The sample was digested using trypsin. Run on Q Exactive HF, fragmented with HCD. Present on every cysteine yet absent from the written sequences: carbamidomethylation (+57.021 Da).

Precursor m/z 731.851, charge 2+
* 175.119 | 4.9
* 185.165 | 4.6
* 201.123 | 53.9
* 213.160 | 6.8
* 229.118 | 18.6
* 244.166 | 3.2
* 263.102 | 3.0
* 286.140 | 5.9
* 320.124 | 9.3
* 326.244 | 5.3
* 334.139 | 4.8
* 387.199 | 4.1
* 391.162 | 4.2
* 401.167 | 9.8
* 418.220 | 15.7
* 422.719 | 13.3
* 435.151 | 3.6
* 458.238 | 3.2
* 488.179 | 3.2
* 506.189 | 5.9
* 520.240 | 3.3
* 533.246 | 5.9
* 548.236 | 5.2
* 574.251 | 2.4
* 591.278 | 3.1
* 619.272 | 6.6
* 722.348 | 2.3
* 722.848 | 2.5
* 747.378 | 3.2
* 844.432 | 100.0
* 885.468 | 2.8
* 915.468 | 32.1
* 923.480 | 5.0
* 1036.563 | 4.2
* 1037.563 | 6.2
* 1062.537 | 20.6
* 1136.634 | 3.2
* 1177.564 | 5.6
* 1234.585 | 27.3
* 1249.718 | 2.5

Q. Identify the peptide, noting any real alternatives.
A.
  DIGDFAPK[hydroxyisobutyryl]DGWR (90%)

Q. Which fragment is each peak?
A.
175.119: y1
201.123: a2
229.118: b2
263.102: int(DF)
286.140: b3
320.124: int(GDF)
334.139: int(DFA)
391.162: int(GDFA)
401.167: b4
418.220: y3
422.719: y6^2
458.238: y7^2
520.240: a5
533.246: y4
548.236: b5
591.278: a6
619.272: b6
722.848: precursor-H2O^2
747.378: y5
844.432: y6
915.468: y7
1062.537: y8
1177.564: y9
1234.585: y10

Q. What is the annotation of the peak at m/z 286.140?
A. It is b3 at m/z 286.140: the first 3 residues (DIG), charge 1+.

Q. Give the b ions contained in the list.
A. b2, b3, b4, b5 and b6.

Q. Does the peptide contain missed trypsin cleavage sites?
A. None.